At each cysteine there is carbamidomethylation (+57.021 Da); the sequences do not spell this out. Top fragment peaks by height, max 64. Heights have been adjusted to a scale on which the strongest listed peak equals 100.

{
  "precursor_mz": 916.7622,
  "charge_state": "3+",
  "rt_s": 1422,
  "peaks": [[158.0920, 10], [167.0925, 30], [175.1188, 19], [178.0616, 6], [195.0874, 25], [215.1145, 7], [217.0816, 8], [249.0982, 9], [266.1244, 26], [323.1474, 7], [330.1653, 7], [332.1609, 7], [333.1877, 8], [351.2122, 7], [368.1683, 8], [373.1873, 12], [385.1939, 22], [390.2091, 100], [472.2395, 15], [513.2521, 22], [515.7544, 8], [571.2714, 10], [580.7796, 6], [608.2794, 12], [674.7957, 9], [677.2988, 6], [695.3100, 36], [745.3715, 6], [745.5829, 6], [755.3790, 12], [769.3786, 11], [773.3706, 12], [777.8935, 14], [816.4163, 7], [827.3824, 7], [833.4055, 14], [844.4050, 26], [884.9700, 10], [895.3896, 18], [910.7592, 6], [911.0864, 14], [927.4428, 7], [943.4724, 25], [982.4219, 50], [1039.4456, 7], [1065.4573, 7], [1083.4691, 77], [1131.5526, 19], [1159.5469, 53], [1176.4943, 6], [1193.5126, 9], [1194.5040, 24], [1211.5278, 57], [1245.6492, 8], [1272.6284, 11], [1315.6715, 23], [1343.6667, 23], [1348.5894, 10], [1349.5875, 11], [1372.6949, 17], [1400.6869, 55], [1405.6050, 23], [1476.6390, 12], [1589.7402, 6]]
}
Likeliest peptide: NNRQPYAVSELAGHQTSAESW[Dioxidation]GTGR
Chance of being right: 90%
Alternative assignments: none
Chemical formula: C114H174N38O42; Calculated monoisotopic mass: 2747.2648 Da; Mass error: -0.0 ppm; Intensity explained: 90%; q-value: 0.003; From protein: Large ribosomal subunit protein uL4 (RPL4, P36578); Protein positions: 47-71; Protein's organism: Homo sapiens; Stretches of unproven order: N1-R3, P5-Y6, A18-E19, T23-G24
Assignments: y4 (390.21) | y10 (1083.47) | y11 (1211.53) | b13 (1400.69) | b10 (1159.55) | y9 (982.42) | y6 (695.31) | GH-CO internal (167.09) | HQ internal (266.12) | b7 (844.41) | GH internal (195.09) | b8 (943.47) | y11-NH3 (1194.50) | a12 (1315.67) | b12 (1343.67) | y13 (1405.61) | b3 (385.19) | b4 (513.25) | y1 (175.12) | a10 (1131.55) | y8 (895.39) | a13 (1372.69) | b8++ (472.24) | precursor-NH3+++ (911.09) | b15++ (833.41) | y5 (608.28) | y14 (1476.64) | b6 (773.37) | b11 (1272.63) | y12 M+1 (1349.59) | b14++ (769.38) | y12 (1348.59) | y1-NH3 (158.09) | b10-H2O++ (571.27) | y12++ (674.80) | y11-H2O (1193.51) | b9++ (515.75) | y3 (333.19) | SE internal (217.08) | b3-NH3 (368.17) | b17++ (927.44) | b7-NH3 (827.38) | y10-H2O (1065.46) | y2-NH3 (215.11) | GHQ internal (323.15) | SEL internal (330.17) | PYA internal (332.16) | y15 (1589.74) | a6 (745.37) | precursor-H2O+++ (910.76) | y6-H2O (677.30)

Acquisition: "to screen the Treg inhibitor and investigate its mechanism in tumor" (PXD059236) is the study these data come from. In terms of species, the sample is from Homo sapiens. 293T-RUNX1-Clu-Myc cells pretreated with MG132 (5 µM, 1 h), then Lac for 6 h; anti-RUNX1 or IgG immunoprecipitation, SDS-PAGE with silver staining, gel strips cut into 2 mm slices, in-gel digestion; Orbitrap Fusion Lumos LC-MS/MS. Recorded for this sample: strain: HEK293T expressing RUNX1-Clu-Myc; genotype: overexpression of RUNX1-Clu-Myc; treatment: MG132 then Lanatoside C; dose: MG132 5 µM; time: MG132 1 h, then Lanatoside C 6 h. Proteins were proteolysed with trypsin. Acquisition: HCD on Orbitrap Fusion Lumos.